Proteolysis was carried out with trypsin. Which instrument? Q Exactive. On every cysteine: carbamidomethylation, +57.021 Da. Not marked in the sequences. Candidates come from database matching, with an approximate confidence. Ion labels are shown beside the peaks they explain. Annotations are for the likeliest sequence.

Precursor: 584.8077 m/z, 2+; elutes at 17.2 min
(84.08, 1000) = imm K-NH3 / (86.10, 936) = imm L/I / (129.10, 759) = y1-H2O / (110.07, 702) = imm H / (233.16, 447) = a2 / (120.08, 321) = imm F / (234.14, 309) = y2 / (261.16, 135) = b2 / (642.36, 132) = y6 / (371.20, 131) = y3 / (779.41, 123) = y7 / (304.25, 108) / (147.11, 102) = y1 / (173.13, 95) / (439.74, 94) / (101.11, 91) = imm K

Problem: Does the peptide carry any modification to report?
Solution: No.

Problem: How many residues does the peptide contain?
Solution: Length: 10 residues.

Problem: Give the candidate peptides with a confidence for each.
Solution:
1. IFEHASIHSK [99%]

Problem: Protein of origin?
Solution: Venom protein (A0A646QGT0), residues 137 to 146; the same sequence is also encoded elsewhere (other genes: 1).